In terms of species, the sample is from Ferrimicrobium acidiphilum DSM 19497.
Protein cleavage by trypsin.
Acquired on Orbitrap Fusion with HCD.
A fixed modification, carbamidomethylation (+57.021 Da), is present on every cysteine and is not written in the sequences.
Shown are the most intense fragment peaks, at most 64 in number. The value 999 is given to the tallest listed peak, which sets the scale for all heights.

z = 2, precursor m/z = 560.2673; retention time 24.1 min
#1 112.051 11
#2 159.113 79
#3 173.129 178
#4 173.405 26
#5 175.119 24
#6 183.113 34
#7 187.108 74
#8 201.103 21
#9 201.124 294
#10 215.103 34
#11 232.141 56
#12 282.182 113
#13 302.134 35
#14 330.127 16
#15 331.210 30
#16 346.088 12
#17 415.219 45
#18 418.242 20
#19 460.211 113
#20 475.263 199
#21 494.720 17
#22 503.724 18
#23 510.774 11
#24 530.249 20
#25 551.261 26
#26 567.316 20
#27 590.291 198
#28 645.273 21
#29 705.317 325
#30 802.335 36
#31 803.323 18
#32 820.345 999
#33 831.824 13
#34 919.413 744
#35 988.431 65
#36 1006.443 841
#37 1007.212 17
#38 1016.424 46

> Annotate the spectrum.
y(1) +R 175.119
y(2) +G 232.141
y(3) +V 331.210
y(4) +S 418.242
y(5) +G 475.263
y(6) +D 590.291
y(7) +D 705.317
y(8) +D 820.345
y(9) +V 919.413
y(9)^2 460.211
y(10) +S 1006.443
y(10)^2 503.724
b(2) +IS 201.124
b(4) +VD 415.219
b(5) +D 530.249
b(6) +D 645.273
y(8)-18 802.335
y(8)-17 803.323
y(10)-18 988.431
y(10)-18^2 494.720
b(2)-18 183.113
b(3)-18 282.182
a(2) 173.129
precursor-18^2 551.261
int(SV-28) 159.113
int(SV) 187.108
int(VD) 215.103
int(SVD) 302.134
int(DDD) 346.088

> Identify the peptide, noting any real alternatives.
ISVDDDGSVGR, probability 99%

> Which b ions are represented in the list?
b2, b4, b5 and b6.

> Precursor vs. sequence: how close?
The calculated m/z is 560.2675, so the error is -0.3 ppm.

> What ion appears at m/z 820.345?
m/z 820.345 = y(8); the last 8 residues (DDDGSVGR), charge 1+.

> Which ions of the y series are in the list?
y1, y2, y3, y4, y5, y6, y7, y8, y9 and y10.